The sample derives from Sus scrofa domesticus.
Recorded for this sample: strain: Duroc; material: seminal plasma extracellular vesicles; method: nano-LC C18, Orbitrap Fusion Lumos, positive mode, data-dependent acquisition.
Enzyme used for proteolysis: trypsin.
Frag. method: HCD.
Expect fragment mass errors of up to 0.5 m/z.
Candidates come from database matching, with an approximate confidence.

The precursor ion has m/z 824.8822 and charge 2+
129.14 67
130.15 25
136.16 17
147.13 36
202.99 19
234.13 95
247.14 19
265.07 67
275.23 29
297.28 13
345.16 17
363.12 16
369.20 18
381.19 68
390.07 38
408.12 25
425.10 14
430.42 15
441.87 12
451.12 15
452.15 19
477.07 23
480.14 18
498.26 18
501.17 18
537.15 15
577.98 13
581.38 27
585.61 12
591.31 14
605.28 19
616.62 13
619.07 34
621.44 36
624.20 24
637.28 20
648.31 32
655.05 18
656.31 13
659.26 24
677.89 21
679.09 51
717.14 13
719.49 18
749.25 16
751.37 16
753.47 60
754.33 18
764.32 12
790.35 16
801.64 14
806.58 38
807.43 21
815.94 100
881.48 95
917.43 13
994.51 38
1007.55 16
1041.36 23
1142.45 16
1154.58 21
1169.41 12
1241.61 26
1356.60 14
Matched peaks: y1-H2O 129.14, imm. Y 136.16, y1 147.13, y2 234.13, a2 265.07, y3 381.19, b3-H2O 390.07, b3 408.12, b4-H2O 477.07, y4 480.14, y10++ 577.98, y11++ 621.44, y6 624.20, b5 655.05, y12++ 679.09, y7 753.47, y7 isotope 754.33, p-H2O++ 815.94, y8 881.48, y9 994.51, y10 1154.58, b10 1169.41, y11 1241.61, y12 1356.60
Match: EYDSC[+57.0215]IKEGSVFSK, 99%
Formula: C71H109N17O26S | Share of listed intensity explained: 57% | Bonds covered: 11 of 13